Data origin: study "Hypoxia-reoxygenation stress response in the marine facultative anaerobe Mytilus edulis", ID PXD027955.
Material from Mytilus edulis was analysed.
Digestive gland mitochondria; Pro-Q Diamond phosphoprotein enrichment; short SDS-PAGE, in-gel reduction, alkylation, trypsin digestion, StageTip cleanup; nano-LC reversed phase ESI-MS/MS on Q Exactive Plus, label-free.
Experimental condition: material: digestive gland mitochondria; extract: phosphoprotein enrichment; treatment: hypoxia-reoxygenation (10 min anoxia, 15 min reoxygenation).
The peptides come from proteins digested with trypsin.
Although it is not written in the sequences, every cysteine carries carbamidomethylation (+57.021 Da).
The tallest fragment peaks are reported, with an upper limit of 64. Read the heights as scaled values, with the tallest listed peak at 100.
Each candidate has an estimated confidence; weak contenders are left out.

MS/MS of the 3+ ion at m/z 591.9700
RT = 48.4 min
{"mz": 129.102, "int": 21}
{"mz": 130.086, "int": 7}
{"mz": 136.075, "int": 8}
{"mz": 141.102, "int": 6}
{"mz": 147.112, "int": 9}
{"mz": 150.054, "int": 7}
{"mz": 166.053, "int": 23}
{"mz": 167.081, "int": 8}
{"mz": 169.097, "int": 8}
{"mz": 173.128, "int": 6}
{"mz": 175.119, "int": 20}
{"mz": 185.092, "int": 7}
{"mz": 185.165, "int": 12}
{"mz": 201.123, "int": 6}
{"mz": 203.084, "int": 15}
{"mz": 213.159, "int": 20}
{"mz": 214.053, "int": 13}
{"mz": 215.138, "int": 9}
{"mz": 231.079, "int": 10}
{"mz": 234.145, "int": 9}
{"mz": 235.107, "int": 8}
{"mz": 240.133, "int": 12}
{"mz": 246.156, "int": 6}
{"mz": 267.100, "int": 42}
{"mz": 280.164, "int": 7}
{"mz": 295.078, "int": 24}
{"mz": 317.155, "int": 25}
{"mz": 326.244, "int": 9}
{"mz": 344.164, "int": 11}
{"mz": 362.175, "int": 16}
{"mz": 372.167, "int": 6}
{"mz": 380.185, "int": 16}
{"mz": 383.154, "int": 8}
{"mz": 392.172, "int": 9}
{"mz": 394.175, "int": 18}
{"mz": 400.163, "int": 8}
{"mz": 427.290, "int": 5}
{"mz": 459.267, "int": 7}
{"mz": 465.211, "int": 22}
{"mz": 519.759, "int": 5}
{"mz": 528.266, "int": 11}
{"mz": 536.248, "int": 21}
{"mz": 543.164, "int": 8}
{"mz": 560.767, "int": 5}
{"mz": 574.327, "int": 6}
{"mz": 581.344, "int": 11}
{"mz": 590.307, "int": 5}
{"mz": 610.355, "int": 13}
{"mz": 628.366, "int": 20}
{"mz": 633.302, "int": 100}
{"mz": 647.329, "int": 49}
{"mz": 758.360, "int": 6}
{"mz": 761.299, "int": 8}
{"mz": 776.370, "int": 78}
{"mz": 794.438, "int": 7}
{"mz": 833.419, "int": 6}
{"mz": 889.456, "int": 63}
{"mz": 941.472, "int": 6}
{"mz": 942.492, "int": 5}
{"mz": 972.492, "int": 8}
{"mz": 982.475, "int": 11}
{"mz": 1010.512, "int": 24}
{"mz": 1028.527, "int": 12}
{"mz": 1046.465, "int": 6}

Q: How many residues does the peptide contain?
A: Peptide length = 17 residues.

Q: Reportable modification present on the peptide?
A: No, nothing to report.

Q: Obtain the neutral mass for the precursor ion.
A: In daltons, 1772.888, from (m/z − 1.00728) × 3.

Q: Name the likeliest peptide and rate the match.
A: KVIEGTPSESLPAACSK [strong]

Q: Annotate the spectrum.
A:
y1-H2O	129.10
y1-NH3	130.09
y1	147.11
y2	234.15
PAA internal	240.13
y6++	317.16
y3	394.18
PAAC internal	400.16
y4	465.21
y5	536.25
b6-H2O	610.36
b6	628.37
y6	633.30
b8-H2O	794.44
y8	833.42
b10-H2O	1010.51
b10	1028.53